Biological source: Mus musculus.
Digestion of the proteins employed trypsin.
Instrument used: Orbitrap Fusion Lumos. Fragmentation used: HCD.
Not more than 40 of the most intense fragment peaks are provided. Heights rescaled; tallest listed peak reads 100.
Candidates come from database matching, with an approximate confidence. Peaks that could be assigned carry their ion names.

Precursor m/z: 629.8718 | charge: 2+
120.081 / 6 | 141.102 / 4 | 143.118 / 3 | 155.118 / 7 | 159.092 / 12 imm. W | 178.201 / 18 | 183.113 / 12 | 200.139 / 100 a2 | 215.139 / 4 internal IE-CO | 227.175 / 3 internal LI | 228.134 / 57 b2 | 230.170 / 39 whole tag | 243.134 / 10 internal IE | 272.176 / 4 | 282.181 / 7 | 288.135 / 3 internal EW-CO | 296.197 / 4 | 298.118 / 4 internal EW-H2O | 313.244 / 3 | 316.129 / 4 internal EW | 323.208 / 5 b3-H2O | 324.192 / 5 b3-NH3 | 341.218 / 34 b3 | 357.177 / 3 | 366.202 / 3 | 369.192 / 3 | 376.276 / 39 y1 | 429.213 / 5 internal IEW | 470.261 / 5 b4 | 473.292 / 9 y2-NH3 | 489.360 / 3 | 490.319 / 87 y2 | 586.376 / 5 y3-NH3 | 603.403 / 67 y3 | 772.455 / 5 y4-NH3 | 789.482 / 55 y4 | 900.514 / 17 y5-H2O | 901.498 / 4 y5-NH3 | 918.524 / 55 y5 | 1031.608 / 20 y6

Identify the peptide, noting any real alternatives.
* NLIEWLNK[+229.1629] | 0.99

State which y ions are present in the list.
y1, y2, y3, y4, y5 and y6.

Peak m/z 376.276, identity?
The peak at m/z 376.276 is assigned to y1, which represents the last residue (K), charge 1+.